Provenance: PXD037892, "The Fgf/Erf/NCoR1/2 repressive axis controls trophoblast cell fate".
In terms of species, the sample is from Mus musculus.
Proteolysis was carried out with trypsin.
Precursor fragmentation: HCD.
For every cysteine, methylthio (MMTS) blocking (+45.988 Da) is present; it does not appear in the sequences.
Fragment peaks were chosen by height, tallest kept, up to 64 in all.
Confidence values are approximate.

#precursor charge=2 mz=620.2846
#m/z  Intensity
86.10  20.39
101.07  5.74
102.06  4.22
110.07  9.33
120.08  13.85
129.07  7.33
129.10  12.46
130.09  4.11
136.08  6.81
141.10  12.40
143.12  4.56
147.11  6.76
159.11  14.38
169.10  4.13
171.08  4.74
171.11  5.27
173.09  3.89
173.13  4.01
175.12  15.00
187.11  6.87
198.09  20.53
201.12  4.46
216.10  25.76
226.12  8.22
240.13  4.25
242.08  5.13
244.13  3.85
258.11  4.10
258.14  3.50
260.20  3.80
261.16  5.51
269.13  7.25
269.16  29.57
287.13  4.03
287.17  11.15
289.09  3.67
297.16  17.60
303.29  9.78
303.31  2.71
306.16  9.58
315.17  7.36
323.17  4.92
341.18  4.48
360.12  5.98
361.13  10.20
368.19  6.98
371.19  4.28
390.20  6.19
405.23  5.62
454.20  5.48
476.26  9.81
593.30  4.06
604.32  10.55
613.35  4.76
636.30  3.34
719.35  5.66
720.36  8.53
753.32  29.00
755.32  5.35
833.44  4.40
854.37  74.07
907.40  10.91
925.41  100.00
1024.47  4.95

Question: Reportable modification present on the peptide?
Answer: No, none.

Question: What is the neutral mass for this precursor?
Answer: 1238.555 Da, obtained as 2 × (m/z − 1.00728).

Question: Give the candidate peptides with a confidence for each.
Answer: AGSVATCQAVMR [0.99]

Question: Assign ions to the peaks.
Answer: 101.07: a2, 129.07: b2, 143.12: internal VA-28, 159.11: internal SV-28, 169.10: internal SV-18, 171.11: internal VA, 173.09: internal AT, 175.12: y1, 187.11: internal SV, 198.09: b3-18, 216.10: b3, 226.12: internal GSV-18, 240.13: internal SVA-18, 244.13: internal GSV, 258.14: internal SVA, 287.17: a4, 297.16: b4-18, 306.16: y2, 315.17: b4, 368.19: b5-18, 405.23: y3, 454.20: y8-18^2+, 476.26: y4, 604.32: y5, 753.32: y6, 854.37: y7, 907.40: y8-18, 925.41: y8, 1024.47: y9

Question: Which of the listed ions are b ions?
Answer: b2, b3 and b4.

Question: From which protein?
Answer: Pre-mRNA-processing factor 6 (Prpf6, Q91YR7), residues 516 to 527.

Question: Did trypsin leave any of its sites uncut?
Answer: No missed sites.

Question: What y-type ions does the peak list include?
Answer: y1, y2, y3, y4, y5, y6, y7, y8 and y9.